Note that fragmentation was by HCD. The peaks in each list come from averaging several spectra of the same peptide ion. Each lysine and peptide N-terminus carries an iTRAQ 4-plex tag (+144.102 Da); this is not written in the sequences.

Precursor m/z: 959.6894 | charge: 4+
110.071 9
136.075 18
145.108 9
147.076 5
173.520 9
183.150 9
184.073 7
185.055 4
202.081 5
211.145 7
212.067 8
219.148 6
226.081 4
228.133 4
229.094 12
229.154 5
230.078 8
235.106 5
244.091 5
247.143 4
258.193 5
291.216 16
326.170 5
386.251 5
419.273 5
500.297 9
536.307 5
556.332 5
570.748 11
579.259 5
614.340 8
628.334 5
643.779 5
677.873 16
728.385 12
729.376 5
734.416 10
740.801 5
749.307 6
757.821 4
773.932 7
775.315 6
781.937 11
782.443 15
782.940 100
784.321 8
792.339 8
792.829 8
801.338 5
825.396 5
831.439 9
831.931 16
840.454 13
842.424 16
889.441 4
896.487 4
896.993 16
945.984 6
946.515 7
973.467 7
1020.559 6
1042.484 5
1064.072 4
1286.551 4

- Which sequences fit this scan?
    IQNNNNMS(+79.97)DENNSFVLDPLVS(+79.97)DENKHQK [98%]

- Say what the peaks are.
  * 291.22 = y1
* 419.27 = y2
* 556.33 = y3
* 536.31 = y6++
* 831.93 = y11++
* 889.44 = y12++
* 945.98 = y13++
* 258.19 = b1
* 386.25 = b2
* 500.30 = b3
* 614.34 = b4
* 728.39 = b5
* 842.42 = b6
* 973.47 = b7
* 628.33 = y8-H3PO4++
* 677.87 = y9-H3PO4++
* 734.42 = y10-H3PO4++
* 782.94 = y11-H3PO4++
* 840.45 = y12-H3PO4++
* 896.99 = y13-H3PO4++
* 825.40 = b6-NH3
* 1042.48 = b8-H3PO4
* 1286.55 = b10-H3PO4
* 183.15 = internal-PL-CO
* 184.07 = internal-NS-H2O
* 202.08 = internal-NS
* 211.15 = internal-PL
* 219.15 = internal-FV-CO
* 226.08 = internal-EN-H2O
* 229.09 = internal-NN
* 235.11 = internal-SF
* 244.09 = internal-EN
* 247.14 = internal-FV
* 326.17 = internal-LDP
* 110.07 = Imm-H
* 145.11 = cleaved tag
* 729.38 = b5 isotope

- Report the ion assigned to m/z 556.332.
  You are looking at y3 at m/z 556.332, which corresponds to the last 3 residues (HQK), charge 1+.